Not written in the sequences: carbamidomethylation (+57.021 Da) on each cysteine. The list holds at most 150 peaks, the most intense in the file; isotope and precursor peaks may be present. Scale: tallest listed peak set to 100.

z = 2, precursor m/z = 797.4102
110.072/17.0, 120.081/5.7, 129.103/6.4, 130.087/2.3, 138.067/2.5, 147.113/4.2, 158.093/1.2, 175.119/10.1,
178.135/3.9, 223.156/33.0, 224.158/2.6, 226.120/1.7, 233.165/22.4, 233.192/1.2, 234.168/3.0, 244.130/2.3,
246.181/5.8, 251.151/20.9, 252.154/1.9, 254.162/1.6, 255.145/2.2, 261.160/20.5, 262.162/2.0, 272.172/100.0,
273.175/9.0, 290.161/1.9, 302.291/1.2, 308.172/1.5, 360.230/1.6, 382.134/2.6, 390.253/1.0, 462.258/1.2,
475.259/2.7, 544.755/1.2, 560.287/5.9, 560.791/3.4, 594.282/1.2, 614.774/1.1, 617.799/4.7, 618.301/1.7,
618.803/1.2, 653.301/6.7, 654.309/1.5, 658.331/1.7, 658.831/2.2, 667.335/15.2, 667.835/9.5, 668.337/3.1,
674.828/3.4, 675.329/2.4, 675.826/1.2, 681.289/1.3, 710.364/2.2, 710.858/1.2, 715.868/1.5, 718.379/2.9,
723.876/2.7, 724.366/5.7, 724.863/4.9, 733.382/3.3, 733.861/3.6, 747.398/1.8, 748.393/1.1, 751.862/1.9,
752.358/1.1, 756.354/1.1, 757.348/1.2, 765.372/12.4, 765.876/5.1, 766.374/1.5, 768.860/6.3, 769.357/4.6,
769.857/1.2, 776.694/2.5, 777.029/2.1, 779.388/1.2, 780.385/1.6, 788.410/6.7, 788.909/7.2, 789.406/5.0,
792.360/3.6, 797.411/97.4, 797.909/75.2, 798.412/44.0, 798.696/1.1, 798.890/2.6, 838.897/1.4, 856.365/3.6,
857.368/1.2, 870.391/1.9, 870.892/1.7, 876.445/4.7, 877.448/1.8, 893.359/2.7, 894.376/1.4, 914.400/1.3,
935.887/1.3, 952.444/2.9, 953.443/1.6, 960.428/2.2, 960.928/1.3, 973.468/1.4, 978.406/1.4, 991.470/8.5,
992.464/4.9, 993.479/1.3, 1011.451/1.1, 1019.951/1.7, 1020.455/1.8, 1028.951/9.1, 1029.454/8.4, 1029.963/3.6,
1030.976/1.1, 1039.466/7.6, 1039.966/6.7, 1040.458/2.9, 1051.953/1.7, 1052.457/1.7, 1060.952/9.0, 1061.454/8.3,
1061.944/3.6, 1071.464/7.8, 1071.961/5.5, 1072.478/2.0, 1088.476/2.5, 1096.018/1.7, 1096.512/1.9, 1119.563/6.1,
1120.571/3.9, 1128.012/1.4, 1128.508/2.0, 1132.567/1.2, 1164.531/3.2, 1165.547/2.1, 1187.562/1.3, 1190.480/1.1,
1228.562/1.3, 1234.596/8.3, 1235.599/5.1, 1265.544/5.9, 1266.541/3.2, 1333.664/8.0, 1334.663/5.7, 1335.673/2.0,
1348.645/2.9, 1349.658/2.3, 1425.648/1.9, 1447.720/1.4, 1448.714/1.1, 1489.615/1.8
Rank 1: FIVDKDEERSEVK
ID confidence: 0.99
Mods: none
Formula: C69H112N18O25
Precursor error: +0.8 ppm
Intensity explained: 50%
Bonds covered: 10 of 12
Protein match: Uncharacterized protein (Esi_0949_0001, D7G946)
Neutral mass: 1592.806 Da
What each peak is:
m/z 147.113: y1
m/z 246.181: y2
m/z 462.258: y4
m/z 747.398: y6
m/z 876.445: y7
m/z 991.470: y8
m/z 1119.563: y9
m/z 560.287: y9 2+
m/z 1234.596: y10
m/z 617.799: y10 2+
m/z 1333.664: y11
m/z 667.335: y11 2+
m/z 723.876: y12 2+
m/z 261.160: b2
m/z 360.230: b3
m/z 475.259: b4
m/z 718.379: b6
m/z 1132.567: b9
m/z 1348.645: b11
m/z 674.828: b11 2+
m/z 1447.720: b12
m/z 724.366: b12 2+
m/z 129.103: y1-H2O
m/z 130.087: y1-NH3
m/z 973.468: y8-H2O
m/z 658.331: y11-H2O 2+
m/z 658.831: y11-NH3 2+
m/z 233.165: a2
m/z 788.410: precursor-H2O 2+
m/z 788.909: precursor-NH3 2+
m/z 797.411: precursor 2+
m/z 120.081: immonium F
m/z 234.168: a2 isotope
m/z 262.162: b2 isotope
m/z 560.791: y9 2+ isotope
m/z 618.301: y10 2+ isotope
m/z 618.803: y10 2+ 2nd isotope
m/z 667.835: y11 2+ isotope
m/z 668.337: y11 2+ 2nd isotope
m/z 675.329: b11 2+ isotope
m/z 675.826: b11 2+ 2nd isotope
m/z 724.863: b12 2+ isotope
m/z 789.406: precursor-NH3 2+ isotope
m/z 797.909: precursor 2+ isotope
m/z 798.412: precursor 2+ 2nd isotope
m/z 877.448: y7 isotope
m/z 1120.571: y9 isotope
m/z 1235.599: y10 isotope
m/z 1334.663: y11 isotope
m/z 1335.673: y11 2nd isotope
m/z 1349.658: b11 isotope
m/z 1448.714: b12 isotope
Looks chimeric with: HIGTGGM(ox)ADTRDPDALDHEDPR (3+, m/z 798.02): y1 175.119, b2 251.151, y2 272.172, b3 308.172, y5 653.301, b9 856.365, y10 1164.531

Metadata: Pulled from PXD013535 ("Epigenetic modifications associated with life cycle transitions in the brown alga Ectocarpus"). The sample originates from Ectocarpus siliculosus. Proteolysis: trypsin. Note that the data were acquired on Q Exactive HF-X with HCD fragmentation.